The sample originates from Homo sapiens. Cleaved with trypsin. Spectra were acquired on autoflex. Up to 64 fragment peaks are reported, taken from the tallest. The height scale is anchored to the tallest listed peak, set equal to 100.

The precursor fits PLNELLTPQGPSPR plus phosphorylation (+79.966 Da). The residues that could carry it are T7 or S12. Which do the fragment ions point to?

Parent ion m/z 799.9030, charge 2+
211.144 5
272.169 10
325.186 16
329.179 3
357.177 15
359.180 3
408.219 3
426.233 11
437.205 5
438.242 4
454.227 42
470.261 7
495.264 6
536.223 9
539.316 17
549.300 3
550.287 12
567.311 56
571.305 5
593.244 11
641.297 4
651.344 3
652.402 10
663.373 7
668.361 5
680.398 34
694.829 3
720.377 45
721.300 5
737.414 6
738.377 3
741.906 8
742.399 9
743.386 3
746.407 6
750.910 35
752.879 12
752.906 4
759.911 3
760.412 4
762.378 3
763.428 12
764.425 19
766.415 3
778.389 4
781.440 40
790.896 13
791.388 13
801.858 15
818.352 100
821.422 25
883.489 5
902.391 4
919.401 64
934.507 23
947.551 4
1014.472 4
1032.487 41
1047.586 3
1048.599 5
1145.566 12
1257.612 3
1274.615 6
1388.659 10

PLNELLTPQGPS(+79.97)PR, modified at S12. S12 accounts for y_5 at 593.244, b_7 at 781.440 and y_7 at 818.352, which T7 cannot do.

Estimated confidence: 99%
Assignments:
* 211.144 = b_2
* 272.169 = y_2
* 325.186 = b_3
* 357.177 = int(LNE)
* 426.233 = a_4
* 437.205 = b_4-NH3
* 438.242 = y_4-H3PO4
* 454.227 = b_4
* 470.261 = int(LNEL)
* 495.264 = y_5-H3PO4
* 536.223 = y_4
* 539.316 = a_5
* 549.300 = b_5-H2O
* 550.287 = b_5-NH3
* 567.311 = b_5
* 593.244 = y_5
* 652.402 = a_6
* 663.373 = b_6-NH3
* 680.398 = b_6
* 694.829 = y_12++
* 720.377 = y_7-H3PO4
* 721.300 = y_6
* 750.910 = parent-H3PO4++
* 763.428 = b_7-H2O
* 764.425 = b_7-NH3
* 781.440 = b_7
* 790.896 = parent-H2O++
* 791.388 = parent-NH3++
* 818.352 = y_7
* 821.422 = y_8-H3PO4
* 919.401 = y_8
* 934.507 = y_9-H3PO4
* 1014.472 = y_9-H2O
* 1032.487 = y_9
* 1047.586 = y_10-H3PO4
* 1145.566 = y_10
* 1274.615 = y_11
* 1388.659 = y_12